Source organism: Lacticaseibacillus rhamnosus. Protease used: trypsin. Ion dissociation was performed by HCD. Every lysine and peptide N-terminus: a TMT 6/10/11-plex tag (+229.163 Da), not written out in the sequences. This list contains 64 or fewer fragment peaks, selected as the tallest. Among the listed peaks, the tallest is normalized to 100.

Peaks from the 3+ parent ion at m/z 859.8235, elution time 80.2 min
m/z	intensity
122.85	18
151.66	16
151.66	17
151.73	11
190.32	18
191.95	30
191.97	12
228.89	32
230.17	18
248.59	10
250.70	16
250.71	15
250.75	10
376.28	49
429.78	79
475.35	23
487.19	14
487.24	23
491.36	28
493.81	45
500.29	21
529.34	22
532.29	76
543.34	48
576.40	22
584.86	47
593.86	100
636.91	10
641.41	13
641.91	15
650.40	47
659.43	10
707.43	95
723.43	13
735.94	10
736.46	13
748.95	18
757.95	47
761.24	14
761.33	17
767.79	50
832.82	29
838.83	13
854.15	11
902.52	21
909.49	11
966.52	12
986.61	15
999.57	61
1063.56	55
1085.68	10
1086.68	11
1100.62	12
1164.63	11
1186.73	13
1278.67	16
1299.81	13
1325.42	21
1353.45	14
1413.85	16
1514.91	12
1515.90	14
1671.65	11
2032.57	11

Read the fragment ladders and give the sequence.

The 3+ precursor ion, m/z 859.8235, has neutral mass 2576.449 Da.

The y series goes from the C-terminus, and its starting value is water plus a proton (19.018):
y1 376.28: +357.26 = K(+229.16)
y2 475.35: +99.07 = V
y3 576.40: +101.05 = T
y4 723.43: +147.03 = M(+15.99)
y(n) 909.49: +186.06 = a mass that would fit W, or A + D, or E + G
y(n) 966.52: +57.03 = G
y(n) 1063.56: +97.04 = P
y(n) 1278.67: +215.11 = a mass that would fit N + T, or Q + S
MH+ exceeds the last y ion by 1298.79, corresponding to an open gap

Here is the b series, read from the N-terminus and starting from a proton (1.007):
b(n) 986.61: +985.60 = an open gap
b(n) 1085.68: +99.07 = V
b(n) 1186.73: +101.05 = T
b(n) 1299.81: +113.08 = L/I
b(n) 1413.85: +114.04 = N
b(n) 1514.91: +101.06 = T

From these steps alone: {985.60}VTLNTPG{186.06}M(ox)TVK. L is written for L/I.

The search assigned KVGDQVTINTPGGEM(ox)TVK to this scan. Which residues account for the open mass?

985.60 = (tmt)-K(tmt)VGDQ (calculated 985.596)
186.06 = GE (calculated 186.064)
Total: 2576.445 Da calculated, 2576.449 Da from the precursor.

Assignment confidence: 0.99
Ion assignments: 376.28 (y1) | 475.35 (y2) | 576.40 (y3) | 723.43 (y4) | 909.49 (y6) | 966.52 (y7) | 1063.56 (y8) | 532.29 (y8(2+)) | 1164.63 (y9) | 1278.67 (y10) | 429.78 (b4(2+)) | 986.61 (b5) | 493.81 (b5(2+)) | 1085.68 (b6) | 543.34 (b6(2+)) | 1186.73 (b7) | 593.86 (b7(2+)) | 1299.81 (b8) | 650.40 (b8(2+)) | 1413.85 (b9) | 707.43 (b9(2+)) | 1514.91 (b10) | 757.95 (b10(2+)) | 659.43 (y4-CH4SO) | 902.52 (y7-CH4SO) | 999.57 (y8-CH4SO) | 500.29 (y8-CH4SO(2+)) | 1100.62 (y9-CH4SO) | 584.86 (b7-H2O(2+)) | 641.41 (b8-H2O(2+)) | 748.95 (b10-H2O(2+)) | 854.15 (precursor-NH3(3+)) | 230.17 (cleaved tag) | 641.91 (b8-H2O(2+) iso1) | 1515.90 (b10 iso1)